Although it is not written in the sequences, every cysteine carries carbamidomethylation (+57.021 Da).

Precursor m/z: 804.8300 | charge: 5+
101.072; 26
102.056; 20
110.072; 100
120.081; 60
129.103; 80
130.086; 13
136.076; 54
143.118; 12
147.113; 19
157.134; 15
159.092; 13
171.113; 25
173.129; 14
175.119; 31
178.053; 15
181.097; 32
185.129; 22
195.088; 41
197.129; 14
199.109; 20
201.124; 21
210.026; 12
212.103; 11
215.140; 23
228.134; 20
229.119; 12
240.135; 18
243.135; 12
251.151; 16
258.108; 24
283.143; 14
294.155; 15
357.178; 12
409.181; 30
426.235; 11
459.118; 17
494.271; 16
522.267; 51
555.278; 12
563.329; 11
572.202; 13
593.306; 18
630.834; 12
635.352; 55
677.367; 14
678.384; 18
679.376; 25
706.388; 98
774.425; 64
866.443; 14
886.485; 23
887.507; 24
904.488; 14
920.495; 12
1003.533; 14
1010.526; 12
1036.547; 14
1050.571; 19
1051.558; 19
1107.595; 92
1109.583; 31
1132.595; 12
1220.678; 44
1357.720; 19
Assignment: GHVDILAPTVQELAALEKEAQ(deam)TSFLHLGYLPNQLFR
ID confidence: 0.80
Other contenders: GHVDILAPTVQ(deam)ELAALEKEAQTSFLHLGYLPNQLFR (prob. 0.15)
The fragments leave the site open.
Protein match: ATP-dependent RNA helicase DDX1 (DDX1, Q92499); Taxon: Homo sapiens; Measured neutral mass: 4019.114 Da
Ion assignments for the first candidate:
immonium Q 101.072
immonium E 102.056
immonium H 110.072
immonium F 120.081
immonium Y 136.076
int LG-CO 143.118
int LA-CO 157.134
int LG 171.113
int TV-CO 173.129
y_1 175.119
int PT-H2O 181.097
int LA 185.129
b_2 195.088
int PT 199.109
int TV 201.124
int PN 212.103
int EL-CO 215.140
int VQ 228.134
int DI 229.119
int EL 243.135
int LH 251.151
int QE 258.108
b_3 294.155
int VQE 357.178
b_4 409.181
int PTVQ 426.235
a_5 494.271
b_5 522.267
int PTVQE 555.278
y_4 563.329
b_12++ 630.834
b_6 635.352
y_5 677.367
y_11++ 679.376
b_7 706.388
y_6 774.425
b_9-H2O 886.485
y_7 887.507
b_9 904.488
y_17++ 1003.533
y_8 1050.571
y_9 1107.595
y_10 1220.678
y_11 1357.720

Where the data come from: Taxon: Homo sapiens. Conditions of this sample: material: peripheral blood mononuclear cells; treatment: inflammatory stimulation; extract: nuclear proteins; method: Q Exactive LC-MS/MS. Proteolytic enzyme: trypsin. Note that fragmentation was by HCD.